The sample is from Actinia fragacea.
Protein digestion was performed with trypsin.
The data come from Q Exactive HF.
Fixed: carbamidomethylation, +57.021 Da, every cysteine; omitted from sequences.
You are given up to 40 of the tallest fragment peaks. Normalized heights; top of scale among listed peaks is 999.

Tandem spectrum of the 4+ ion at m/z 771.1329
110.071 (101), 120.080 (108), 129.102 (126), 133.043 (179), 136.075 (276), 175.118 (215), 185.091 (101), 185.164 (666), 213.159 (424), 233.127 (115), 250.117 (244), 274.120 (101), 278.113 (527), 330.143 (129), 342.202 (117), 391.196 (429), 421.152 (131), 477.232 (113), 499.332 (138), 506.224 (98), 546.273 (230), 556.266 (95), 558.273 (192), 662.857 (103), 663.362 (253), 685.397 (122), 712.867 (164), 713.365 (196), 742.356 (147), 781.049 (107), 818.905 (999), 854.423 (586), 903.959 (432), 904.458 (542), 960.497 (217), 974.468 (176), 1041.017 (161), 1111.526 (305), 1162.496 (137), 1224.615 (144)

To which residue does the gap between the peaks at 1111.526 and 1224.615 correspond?
With a residue mass of 113.084, leucine or isoleucine (L/I) matches the gap of 113.089.

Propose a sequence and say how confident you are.
VIETDPSPYCIVAPDTVIHCEGEPVKR [0.99]

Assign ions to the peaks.
175.118: y1
499.332: y4
685.397: y6
974.468: y8
1111.526: y9
556.266: y9^2
1224.615: y10
712.867: y12^2
818.905: y14^2
546.273: y14^3
854.423: y15^2
903.959: y16^2
960.497: y17^2
213.159: b2
342.202: b3
558.273: b5
742.356: b7
1162.496: b10
185.164: a2
185.091: int PS
274.120: int CI
421.152: int PYC
110.071: H immonium
133.043: C(cam) immonium
136.075: Y immonium
713.365: y12^2 13C
904.458: y16^2 13C